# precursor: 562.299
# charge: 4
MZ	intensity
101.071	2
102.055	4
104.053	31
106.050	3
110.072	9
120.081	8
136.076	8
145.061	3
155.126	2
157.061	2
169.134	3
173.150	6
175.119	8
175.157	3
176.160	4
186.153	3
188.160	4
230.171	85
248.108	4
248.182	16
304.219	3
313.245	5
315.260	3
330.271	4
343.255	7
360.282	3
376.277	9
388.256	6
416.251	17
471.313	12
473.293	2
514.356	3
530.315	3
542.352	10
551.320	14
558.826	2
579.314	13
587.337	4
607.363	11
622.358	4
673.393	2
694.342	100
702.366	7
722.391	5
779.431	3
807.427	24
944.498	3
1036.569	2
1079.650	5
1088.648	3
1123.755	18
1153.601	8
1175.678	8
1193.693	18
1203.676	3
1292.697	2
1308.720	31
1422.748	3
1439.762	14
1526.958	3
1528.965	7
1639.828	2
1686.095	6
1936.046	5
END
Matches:
- [+229.1629]-WYDLMDNK[+229.1629]DK[+229.1629]GSS [0.99]
Mods: a TMT 6/10/11-plex tag on the N-terminus, a TMT 6/10/11-plex tag on K8 and a TMT 6/10/11-plex tag on K10; Formula: C91[13C]12H159N20[15N]3O30S; Theoretical neutral mass: 2245.1658 Da; Explained intensity: 66%; From protein: Extended synaptotagmin-1 (ESYT1, Q9BSJ8); Order not fixed by the main ion series: K10-S12
Identified fragments:
104.053 → Imm-M
106.050 → y1
136.076 → Imm-Y
145.061 → int(GS)
230.171 → tag ion
388.256 → a1
416.251 → b1
473.293 → int(K[+229.1629]D)
530.315 → int(DK[+229.1629]G)
551.320 → a2
579.314 → b2
587.337 → int(DNK[+229.1629])
607.363 → y4
694.342 → b3
702.366 → int(DNK[+229.1629]D)
722.391 → y5
779.431 → a4
807.427 → b4
1079.650 → y6
1175.678 → y7-H2O
1193.693 → y7
1308.720 → y8
1439.762 → y9
1639.828 → b9

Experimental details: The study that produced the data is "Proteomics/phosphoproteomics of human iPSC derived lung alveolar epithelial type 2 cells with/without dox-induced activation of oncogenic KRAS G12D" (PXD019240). The sample originates from Homo sapiens. Conditions of this sample: strain: iPSC line with NKX2-1 GFP and SFTPC tdTomato reporters; material: iPSC-derived alveolar epithelial type 2 cells; genotype: doxycycline-inducible KRAS G12D in AAVS1; extract: whole proteome; tmt mix: doxycycline vs vehicle. Digestion protease: trypsin. The mass spectrometer was Q Exactive HF-X. Peaks come from MaxQuant's processed lists, in which most multiply charged fragments are given as 1+.